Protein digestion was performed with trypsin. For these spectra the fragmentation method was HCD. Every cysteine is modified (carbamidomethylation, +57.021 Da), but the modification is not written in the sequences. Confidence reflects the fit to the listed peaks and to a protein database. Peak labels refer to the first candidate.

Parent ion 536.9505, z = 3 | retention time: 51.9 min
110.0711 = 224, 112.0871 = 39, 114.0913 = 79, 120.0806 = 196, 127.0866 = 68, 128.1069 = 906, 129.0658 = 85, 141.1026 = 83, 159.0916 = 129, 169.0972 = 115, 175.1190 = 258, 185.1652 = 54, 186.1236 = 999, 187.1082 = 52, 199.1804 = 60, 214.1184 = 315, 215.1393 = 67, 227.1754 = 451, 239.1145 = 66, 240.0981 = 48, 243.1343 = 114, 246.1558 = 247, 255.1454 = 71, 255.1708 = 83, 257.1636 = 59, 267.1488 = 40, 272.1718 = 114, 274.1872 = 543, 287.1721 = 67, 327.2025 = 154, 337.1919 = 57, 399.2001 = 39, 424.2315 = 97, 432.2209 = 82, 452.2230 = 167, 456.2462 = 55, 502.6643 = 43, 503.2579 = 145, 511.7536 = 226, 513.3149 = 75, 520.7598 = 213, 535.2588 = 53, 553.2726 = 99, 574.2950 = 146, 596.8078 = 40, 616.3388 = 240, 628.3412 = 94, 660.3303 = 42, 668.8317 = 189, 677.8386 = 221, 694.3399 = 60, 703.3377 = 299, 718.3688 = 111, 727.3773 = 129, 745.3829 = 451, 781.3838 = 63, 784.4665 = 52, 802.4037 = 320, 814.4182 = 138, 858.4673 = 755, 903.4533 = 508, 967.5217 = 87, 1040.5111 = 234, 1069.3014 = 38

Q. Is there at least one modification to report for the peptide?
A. Yes, the peptide is modified: acetylation on the N-terminus.

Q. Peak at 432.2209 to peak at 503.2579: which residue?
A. The difference is 71.0370, which corresponds to alanine (A), residue mass 71.0371.

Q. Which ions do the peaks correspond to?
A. 175.12 (y1) | 246.16 (y2) | 432.22 (y4) | 503.26 (y5) | 574.30 (y6) | 703.34 (y7) | 802.40 (y8) | 903.45 (y9) | 1040.51 (y10) | 520.76 (y10^2) | 677.84 (y14^2) | 727.38 (y15^2) | 255.17 (b2) | 456.25 (b5) | 511.75 (y10-H2O^2) | 596.81 (y12-H2O^2) | 668.83 (y14-H2O^2) | 718.37 (y15-H2O^2) | 128.11 (a1) | 227.18 (a2) | 129.07 (internal AG) | 239.11 (internal HT) | 110.07 (immonium H) | 112.09 (immonium R-NH3)

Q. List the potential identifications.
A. (ac)-LVGSGLHTVEAAGEAR (99%)

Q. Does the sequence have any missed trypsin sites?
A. Zero missed sites.

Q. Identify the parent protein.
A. EMILIN-1 (EMILIN1, Q9Y6C2), residues 513 to 528.

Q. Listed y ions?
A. y1, y2, y4, y5, y6, y7, y8, y9, y10, y14 and y15.

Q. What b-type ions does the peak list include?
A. b2 and b5.